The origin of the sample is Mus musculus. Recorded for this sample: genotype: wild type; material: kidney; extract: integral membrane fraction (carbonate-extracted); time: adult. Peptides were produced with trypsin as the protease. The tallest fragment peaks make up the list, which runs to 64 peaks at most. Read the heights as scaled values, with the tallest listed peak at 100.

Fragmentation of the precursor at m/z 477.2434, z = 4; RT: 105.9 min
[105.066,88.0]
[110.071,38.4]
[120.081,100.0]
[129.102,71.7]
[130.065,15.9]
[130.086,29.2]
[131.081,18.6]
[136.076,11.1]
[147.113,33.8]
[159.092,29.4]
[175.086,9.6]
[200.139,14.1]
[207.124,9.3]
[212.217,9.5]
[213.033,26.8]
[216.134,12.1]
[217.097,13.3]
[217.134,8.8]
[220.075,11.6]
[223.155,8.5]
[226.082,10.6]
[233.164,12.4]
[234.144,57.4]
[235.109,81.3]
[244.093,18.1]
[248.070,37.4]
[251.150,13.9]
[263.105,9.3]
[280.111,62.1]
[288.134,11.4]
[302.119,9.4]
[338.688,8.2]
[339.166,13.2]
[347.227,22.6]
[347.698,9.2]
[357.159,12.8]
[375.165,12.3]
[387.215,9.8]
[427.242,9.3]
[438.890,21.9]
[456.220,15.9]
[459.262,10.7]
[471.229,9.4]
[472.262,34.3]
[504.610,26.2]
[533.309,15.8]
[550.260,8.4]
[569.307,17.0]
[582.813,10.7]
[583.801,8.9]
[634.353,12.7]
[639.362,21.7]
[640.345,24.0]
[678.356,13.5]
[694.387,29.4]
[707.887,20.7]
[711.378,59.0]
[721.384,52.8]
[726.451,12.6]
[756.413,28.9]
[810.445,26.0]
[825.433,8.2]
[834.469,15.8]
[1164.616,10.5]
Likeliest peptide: SC(cam)FPHLSDKLSTWISK [99%]
Modifications: carbamidomethylation on C2
Calculated monoisotopic mass: 1904.9455 Da
Error: -0.5 ppm
Intensity explained: 51%
Backbone bonds with an ion: 12 of 15
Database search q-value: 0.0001
Protein match: Sodium-coupled monocarboxylate transporter 2 (Slc5a12, Q49B93)
Organism: Mus musculus
Order not fixed by the main ion series: S1-C2, S7-K9
Fragment annotation: 147.113 -> y1 +K, 234.144 -> y2 +S, 347.227 -> y3 +I, 533.309 -> y4 +W, 634.353 -> y5 +T, 721.384 -> y6 +S, 834.469 -> y7 +L, 1164.616 -> y10 +SDK, 582.813 -> y10++, 639.362 -> y11++ +L, 707.887 -> y12++ +H, 472.262 -> y12+++, 756.413 -> y13++ +P, 504.610 -> y13+++, 248.070 -> b2 +SC(cam), 129.102 -> y1-H2O, 130.086 -> y1-NH3, 216.134 -> y2-H2O, 220.075 -> a2, 223.155 -> HL-CO internal, 251.150 -> HL internal, 288.134 -> TW internal, 375.165 -> STW internal, 550.260 -> PHLSD internal, 678.356 -> PHLSDK internal, 110.071 -> imm(H), 120.081 -> imm(F), 159.092 -> imm(W)